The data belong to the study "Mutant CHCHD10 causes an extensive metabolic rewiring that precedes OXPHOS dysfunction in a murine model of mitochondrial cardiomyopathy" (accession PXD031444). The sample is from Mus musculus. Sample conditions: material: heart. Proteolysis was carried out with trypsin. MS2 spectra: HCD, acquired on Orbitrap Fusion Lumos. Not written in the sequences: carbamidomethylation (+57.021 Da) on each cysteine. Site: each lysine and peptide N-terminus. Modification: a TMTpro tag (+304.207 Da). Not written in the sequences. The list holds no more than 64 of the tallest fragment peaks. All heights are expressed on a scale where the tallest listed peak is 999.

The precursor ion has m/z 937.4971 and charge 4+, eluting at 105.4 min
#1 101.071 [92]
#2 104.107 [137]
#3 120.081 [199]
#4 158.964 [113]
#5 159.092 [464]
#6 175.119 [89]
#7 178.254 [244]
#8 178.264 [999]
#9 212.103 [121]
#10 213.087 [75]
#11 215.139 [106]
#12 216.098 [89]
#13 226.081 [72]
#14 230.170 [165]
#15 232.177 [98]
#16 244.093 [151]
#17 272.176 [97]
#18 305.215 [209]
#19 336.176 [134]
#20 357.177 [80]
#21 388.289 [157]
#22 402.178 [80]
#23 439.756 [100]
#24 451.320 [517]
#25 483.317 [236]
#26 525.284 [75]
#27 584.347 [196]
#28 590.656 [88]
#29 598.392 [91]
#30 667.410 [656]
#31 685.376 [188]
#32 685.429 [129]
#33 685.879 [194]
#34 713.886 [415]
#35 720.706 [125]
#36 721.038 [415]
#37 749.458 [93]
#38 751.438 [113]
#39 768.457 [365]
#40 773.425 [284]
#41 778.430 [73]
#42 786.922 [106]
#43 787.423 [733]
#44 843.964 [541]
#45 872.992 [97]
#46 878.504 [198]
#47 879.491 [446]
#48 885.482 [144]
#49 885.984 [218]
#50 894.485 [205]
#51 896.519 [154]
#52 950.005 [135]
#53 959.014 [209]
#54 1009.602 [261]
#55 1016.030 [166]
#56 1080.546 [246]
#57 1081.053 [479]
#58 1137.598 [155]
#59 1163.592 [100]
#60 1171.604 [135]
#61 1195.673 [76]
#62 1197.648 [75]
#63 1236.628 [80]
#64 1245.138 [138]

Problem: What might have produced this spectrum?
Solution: KIDSDSDGFLTENELSQWIQM[Oxidation]SFK
ID confidence: 0.90

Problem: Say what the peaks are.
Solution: 101.07 (immonium Q), 120.08 (immonium F), 159.09 (immonium W), 215.14 (LT internal), 216.10 (SQ internal), 226.08 (EN-H2O internal), 244.09 (EN internal), 305.22 (tag ion), 357.18 (NEL internal), 402.18 (SQW internal), 451.32 (y(1)), 483.32 (b(3)++), 584.35 (b(5)++), 598.39 (y(2)), 667.41 (y(3)-H2O), 685.38 (b(7)++), 685.88 (b(7)++ 13C), 713.89 (b(8)++), 768.46 (y(4)-CH4SO), 787.42 (b(9)++), 843.96 (b(10)++), 885.48 (b(11)-H2O++), 885.98 (b(11)-NH3++), 894.49 (b(11)++), 896.52 (y(5)-CH4SO), 950.01 (b(12)-H2O++), 959.01 (b(12)++), 1009.60 (y(6)-CH4SO), 1016.03 (b(13)++), 1080.55 (b(14)++), 1081.05 (b(14)++ 13C), 1171.60 (b(16)-H2O++), 1195.67 (y(7)-CH4SO)

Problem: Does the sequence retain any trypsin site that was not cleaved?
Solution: Missed after K1; count 1.

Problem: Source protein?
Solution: Reticulocalbin-2 (Rcn2, Q8BP92), residues 75 to 98.

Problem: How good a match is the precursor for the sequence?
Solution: The error is +7.0 ppm relative to the theoretical m/z of 937.4905.

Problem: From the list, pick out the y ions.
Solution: y1 and y2.